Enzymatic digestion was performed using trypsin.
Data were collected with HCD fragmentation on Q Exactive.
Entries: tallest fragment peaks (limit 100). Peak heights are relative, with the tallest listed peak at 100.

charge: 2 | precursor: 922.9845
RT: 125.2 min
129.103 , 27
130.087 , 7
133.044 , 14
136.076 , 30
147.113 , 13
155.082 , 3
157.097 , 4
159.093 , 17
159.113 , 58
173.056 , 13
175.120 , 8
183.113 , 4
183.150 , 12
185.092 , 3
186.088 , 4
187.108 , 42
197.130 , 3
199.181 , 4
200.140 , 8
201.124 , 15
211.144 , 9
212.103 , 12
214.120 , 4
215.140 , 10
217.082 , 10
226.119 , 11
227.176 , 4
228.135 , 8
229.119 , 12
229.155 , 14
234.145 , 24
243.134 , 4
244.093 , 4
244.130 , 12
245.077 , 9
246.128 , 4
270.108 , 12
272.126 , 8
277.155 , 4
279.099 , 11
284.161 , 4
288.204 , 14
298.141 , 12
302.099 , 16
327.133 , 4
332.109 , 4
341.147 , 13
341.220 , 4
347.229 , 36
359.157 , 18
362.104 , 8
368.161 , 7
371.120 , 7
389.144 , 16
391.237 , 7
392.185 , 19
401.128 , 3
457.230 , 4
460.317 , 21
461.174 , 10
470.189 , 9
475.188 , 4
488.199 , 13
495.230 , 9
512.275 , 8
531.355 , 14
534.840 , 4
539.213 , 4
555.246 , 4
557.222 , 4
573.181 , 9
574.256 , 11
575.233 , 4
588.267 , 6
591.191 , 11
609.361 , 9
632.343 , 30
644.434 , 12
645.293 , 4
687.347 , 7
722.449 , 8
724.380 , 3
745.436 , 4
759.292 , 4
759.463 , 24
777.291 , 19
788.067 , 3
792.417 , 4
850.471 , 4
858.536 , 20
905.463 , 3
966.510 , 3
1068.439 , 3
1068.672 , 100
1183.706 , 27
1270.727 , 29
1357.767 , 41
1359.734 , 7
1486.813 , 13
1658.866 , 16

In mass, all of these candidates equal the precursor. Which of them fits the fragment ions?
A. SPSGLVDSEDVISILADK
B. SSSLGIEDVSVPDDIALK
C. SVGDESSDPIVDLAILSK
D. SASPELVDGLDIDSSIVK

C.

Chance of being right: 99%
Explained peaks: 129.103 y1-H2O+; 130.087 y1-NH3+; 147.113 y1+; 157.097 internal VG; 159.113 a2+; 173.056 internal GD; 183.113 internal LS-H2O; 183.150 internal PI-CO; 187.108 b2+; 199.181 internal IL-CO; 201.124 internal LS; 211.144 internal PI; 217.082 internal ES; 226.119 b3-H2O+; 227.176 internal IL; 229.119 internal DL; 234.145 y2+; 244.130 b3+; 245.077 internal DE; 272.126 internal VGD; 302.099 internal GDE; 332.109 internal DES; 341.147 b4-H2O+; 347.229 y3+; 359.157 b4+; 460.317 y4+; 470.189 b5-H2O+; 488.199 b5+; 531.355 y5+; 534.840 y10++; 557.222 b6-H2O+; 575.233 b6+; 609.361 internal PIVDLA; 644.434 y6+; 759.292 b8-H2O+; 759.463 y7+; 777.291 b8+; 792.417 y15-H2O++; 858.536 y8+; 1068.672 y10+; 1183.706 y11+; 1270.727 y12+; 1357.767 y13+; 1486.813 y14+; 1658.866 y16+